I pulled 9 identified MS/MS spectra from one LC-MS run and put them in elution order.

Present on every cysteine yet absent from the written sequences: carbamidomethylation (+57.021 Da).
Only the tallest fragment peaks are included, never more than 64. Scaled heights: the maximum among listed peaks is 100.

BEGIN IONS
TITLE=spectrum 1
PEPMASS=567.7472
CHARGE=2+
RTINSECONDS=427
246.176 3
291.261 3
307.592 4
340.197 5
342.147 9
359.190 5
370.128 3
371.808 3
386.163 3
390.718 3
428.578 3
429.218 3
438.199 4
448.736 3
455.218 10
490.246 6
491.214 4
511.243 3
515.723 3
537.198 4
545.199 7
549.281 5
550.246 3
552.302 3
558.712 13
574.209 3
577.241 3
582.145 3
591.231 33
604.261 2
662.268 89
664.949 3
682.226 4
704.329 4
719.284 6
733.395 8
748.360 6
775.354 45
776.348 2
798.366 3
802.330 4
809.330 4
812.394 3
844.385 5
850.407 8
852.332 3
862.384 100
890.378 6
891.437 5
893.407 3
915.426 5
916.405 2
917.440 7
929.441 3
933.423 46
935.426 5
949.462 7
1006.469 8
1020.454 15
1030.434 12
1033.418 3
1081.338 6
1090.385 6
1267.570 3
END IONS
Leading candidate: NSASLAADDDR (99%)
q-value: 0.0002
Protein match: Uncharacterized protein (PDIGIT_LOCUS184, A0A9W4XFZ5)
Precursor neutral mass: 1133.480 Da
Annotated peaks: {"591.23": "y(5)", "662.27": "y(6)", "775.35": "y(7)", "862.38": "y(8)", "933.42": "y(9)", "1020.45": "y(10)", "574.21": "y(5)-17", "455.22": "b(5)-18", "359.19": "internal SASL"}

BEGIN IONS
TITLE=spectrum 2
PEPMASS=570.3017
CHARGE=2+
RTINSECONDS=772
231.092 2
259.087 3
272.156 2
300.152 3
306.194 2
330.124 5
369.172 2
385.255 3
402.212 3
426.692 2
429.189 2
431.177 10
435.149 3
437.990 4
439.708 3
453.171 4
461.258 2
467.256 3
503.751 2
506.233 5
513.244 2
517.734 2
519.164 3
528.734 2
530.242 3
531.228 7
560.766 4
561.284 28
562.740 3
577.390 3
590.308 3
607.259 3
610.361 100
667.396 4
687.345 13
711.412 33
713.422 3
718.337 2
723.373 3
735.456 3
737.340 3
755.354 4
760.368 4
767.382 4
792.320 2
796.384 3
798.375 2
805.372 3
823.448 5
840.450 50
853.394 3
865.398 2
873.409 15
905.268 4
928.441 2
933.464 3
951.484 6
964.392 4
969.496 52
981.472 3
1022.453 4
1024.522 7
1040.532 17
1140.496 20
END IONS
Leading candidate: VAEETPQPIR (99%)
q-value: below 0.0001
Protein match: Knr4/Smi1-like domain-containing protein (PDIGIT_LOCUS6396, A0A9W4UFH8)
Precursor neutral mass: 1138.589 Da
Annotated peaks: {"385.26": "y(3)", "610.36": "y(5)", "711.41": "y(6)", "840.45": "y(7)", "969.50": "y(8)", "1040.53": "y(9)", "300.15": "b(3)", "530.24": "b(5)", "755.35": "b(7)", "951.48": "y(8)-18", "737.34": "b(7)-18", "272.16": "a(3)", "431.18": "internal AEET"}

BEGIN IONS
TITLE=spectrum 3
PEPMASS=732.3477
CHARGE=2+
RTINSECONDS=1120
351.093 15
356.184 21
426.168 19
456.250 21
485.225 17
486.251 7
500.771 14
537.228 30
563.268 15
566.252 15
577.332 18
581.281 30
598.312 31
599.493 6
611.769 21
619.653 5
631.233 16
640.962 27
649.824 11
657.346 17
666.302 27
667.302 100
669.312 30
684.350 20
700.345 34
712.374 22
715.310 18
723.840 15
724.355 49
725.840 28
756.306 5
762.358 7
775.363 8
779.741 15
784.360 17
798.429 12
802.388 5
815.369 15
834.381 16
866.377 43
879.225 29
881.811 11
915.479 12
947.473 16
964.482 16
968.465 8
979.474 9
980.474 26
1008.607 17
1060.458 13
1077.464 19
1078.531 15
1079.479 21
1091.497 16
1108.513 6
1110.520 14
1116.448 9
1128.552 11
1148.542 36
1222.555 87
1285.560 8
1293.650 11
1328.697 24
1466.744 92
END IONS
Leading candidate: LQNEISLEQDM(+15.99)K (99%)
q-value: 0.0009
Protein match: Mitochondrial glyco protein (PDIGIT_LOCUS12127, A0A9W4XSG3)
Precursor neutral mass: 1462.681 Da
Annotated peaks: {"537.23": "y(4)", "866.38": "y(7)", "979.47": "y(8)", "1108.51": "y(9)", "1222.56": "y(10)", "611.77": "y(10)^2", "356.18": "b(3)", "485.23": "b(4)", "598.31": "b(5)", "798.43": "b(7)", "802.39": "y(7)-64", "1091.50": "y(9)-17", "667.30": "y(11)-17^2", "581.28": "b(5)-17", "723.84": "precursor-17^2"}

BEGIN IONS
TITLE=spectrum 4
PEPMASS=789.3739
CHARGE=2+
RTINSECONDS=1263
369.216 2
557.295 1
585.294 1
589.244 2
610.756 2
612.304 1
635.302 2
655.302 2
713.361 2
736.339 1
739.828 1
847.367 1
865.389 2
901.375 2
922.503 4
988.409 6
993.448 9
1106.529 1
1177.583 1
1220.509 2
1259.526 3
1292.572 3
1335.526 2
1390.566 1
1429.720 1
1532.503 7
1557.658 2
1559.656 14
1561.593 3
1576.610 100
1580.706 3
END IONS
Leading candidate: VWDAIQETNESASK (90%)
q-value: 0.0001
Protein match: TFIID subunit TAF5 NTD2 domain-containing protein (PDIGIT_LOCUS11661, A0A9W4UPC7)
Precursor neutral mass: 1576.733 Da
Annotated peaks: {"635.30": "y(6)", "736.34": "y(7)", "865.39": "y(8)", "993.45": "y(9)", "1106.53": "y(10)", "1177.58": "y(11)", "1292.57": "y(12)", "739.83": "y(13)^2", "585.29": "b(5)", "713.36": "b(6)", "847.37": "y(8)-18"}

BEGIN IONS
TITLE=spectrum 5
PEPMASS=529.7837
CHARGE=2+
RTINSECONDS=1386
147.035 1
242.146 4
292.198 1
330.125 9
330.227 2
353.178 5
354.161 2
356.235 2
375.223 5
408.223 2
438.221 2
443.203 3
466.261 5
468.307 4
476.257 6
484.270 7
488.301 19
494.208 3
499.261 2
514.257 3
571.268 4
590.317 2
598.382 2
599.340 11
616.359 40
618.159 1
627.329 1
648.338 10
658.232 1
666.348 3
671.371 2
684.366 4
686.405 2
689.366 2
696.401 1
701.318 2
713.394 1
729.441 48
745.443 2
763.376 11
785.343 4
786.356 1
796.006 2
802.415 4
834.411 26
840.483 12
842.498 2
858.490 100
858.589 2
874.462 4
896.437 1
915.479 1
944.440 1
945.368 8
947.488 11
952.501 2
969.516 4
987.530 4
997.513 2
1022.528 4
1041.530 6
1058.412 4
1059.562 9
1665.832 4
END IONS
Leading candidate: AEELQLIDK (99%)
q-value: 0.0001
Protein match: Vacuolar protein sorting-associated protein (PDIGIT_LOCUS3501, A0A9W4U7I2)
Precursor neutral mass: 1057.553 Da
Annotated peaks: {"375.22": "y(3)", "488.30": "y(4)", "616.36": "y(5)", "729.44": "y(6)", "858.49": "y(7)", "987.53": "y(8)", "330.13": "b(3)", "443.20": "b(4)", "571.27": "b(5)", "684.37": "b(6)", "599.34": "y(5)-17", "840.48": "y(7)-18", "969.52": "y(8)-18", "666.35": "b(6)-18", "242.15": "internal LQ", "484.27": "internal ELQL"}

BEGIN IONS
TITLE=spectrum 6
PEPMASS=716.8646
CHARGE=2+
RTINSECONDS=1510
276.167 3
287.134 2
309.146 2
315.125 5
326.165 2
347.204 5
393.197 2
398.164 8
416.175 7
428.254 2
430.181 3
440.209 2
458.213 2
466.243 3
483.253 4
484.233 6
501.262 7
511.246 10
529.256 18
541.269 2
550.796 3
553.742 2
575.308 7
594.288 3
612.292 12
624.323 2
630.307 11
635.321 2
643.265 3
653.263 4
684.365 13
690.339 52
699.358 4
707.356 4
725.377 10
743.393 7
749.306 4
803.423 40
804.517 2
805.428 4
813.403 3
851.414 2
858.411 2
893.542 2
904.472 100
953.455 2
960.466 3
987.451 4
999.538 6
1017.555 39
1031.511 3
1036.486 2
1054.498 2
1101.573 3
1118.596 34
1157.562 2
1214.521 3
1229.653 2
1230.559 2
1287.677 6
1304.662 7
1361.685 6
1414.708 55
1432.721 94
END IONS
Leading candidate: AGGETLTIDEVATR (99%)
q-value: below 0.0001
Protein match: Large ribosomal subunit protein uL15/eL18 domain-containing protein (PDIGIT_LOCUS7644, A0A9W4UDU9)
Precursor neutral mass: 1431.715 Da
Annotated peaks: {"276.17": "y(2)", "347.20": "y(3)", "575.31": "y(5)", "690.34": "y(6)", "803.42": "y(7)", "904.47": "y(8)", "1017.56": "y(9)", "1118.60": "y(10)", "624.32": "y(11)^2", "1304.66": "y(12)", "1361.69": "y(13)", "315.13": "b(4)", "416.18": "b(5)", "529.26": "b(6)", "630.31": "b(7)", "743.39": "b(8)", "858.41": "b(9)", "987.45": "b(10)", "1157.56": "b(12)", "428.25": "y(4)-18", "999.54": "y(9)-18", "1101.57": "y(10)-17", "550.80": "y(10)-18^2", "1229.65": "y(11)-18", "398.16": "b(5)-18", "511.25": "b(6)-18", "612.29": "b(7)-18", "725.38": "b(8)-18", "287.13": "a(4)", "501.26": "a(6)", "1432.72": "precursor"}

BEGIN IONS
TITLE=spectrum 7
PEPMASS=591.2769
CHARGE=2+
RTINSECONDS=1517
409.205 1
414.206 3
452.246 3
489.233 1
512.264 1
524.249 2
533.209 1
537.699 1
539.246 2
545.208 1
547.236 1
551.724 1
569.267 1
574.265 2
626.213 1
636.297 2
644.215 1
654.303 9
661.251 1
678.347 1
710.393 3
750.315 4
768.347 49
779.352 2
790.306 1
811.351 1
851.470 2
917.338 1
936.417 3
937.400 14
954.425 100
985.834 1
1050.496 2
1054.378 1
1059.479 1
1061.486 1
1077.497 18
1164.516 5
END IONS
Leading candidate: NIWNSDGTFK (90%)
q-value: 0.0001
Protein match: Rhodanese domain-containing protein (PDIGIT_LOCUS15690, A0A9W4XT02)
Precursor neutral mass: 1180.539 Da
Annotated peaks: {"452.25": "y(4)", "654.30": "y(6)", "768.35": "y(7)", "954.43": "y(8)", "414.21": "b(3)", "636.30": "y(6)-18", "936.42": "y(8)-18", "937.40": "y(8)-17", "1050.50": "y(9)-17"}

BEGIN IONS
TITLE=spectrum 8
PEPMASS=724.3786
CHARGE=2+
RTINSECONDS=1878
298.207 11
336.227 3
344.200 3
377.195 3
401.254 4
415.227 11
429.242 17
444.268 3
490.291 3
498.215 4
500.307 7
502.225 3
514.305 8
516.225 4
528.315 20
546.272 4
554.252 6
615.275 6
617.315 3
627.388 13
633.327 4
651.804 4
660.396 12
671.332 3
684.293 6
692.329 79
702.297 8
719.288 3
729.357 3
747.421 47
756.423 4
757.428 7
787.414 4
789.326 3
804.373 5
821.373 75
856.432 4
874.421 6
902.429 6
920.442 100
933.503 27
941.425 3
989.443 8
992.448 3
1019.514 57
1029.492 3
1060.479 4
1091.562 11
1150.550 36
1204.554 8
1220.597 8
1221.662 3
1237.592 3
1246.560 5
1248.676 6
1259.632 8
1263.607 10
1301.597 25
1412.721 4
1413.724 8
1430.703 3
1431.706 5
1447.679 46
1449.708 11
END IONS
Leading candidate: LAIMVVEPEYQR (90%)
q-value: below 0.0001
Protein match: N-acetyltransferase domain-containing protein (PDIGIT_LOCUS4919, A0A9W4UBH5)
Precursor neutral mass: 1446.743 Da
Annotated peaks: {"692.33": "y(5)", "821.37": "y(6)", "920.44": "y(7)", "1019.51": "y(8)", "1150.55": "y(9)", "1263.61": "y(10)", "298.21": "b(3)", "429.24": "b(4)", "528.32": "b(5)", "627.39": "b(6)", "756.42": "b(7)", "902.43": "y(7)-18", "401.25": "a(4)", "344.20": "internal IMV"}

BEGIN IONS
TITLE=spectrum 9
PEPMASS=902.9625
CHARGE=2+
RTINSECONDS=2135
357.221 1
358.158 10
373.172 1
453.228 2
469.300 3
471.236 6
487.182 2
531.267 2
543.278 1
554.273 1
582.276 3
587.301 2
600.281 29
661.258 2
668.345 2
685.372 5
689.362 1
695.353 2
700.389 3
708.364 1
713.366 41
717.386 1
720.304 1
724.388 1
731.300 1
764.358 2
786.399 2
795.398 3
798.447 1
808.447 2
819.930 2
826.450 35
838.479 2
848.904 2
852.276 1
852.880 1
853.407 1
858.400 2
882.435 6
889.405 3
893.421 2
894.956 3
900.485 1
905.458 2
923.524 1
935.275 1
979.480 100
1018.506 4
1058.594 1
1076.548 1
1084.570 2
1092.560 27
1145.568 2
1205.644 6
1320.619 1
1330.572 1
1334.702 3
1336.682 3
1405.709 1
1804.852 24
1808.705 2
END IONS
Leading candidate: DEIIEIIPSSYNNVAK (99%)
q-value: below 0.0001
Protein match: 6-phosphofructo-2-kinase domain-containing protein (PDIGIT_LOCUS5688, A0A9W4XL92)
Precursor neutral mass: 1803.910 Da
Annotated peaks: {"708.36": "y(6)", "795.40": "y(7)", "882.44": "y(8)", "979.48": "y(9)", "1092.56": "y(10)", "1205.64": "y(11)", "1334.70": "y(12)", "724.39": "y(13)^2", "358.16": "b(3)", "471.24": "b(4)", "600.28": "b(5)", "713.37": "b(6)", "826.45": "b(7)", "453.23": "b(4)-18", "582.28": "b(5)-18", "695.35": "b(6)-18", "808.45": "b(7)-18", "685.37": "a(6)", "469.30": "internal IIEI"}

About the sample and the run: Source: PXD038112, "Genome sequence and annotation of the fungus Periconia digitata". The sample is from Periconia digitata. Recorded for this sample: strain: Y3 (CNCM I-4278); material: mycelium. Digested with trypsin. The instrument used was timsTOF Pro.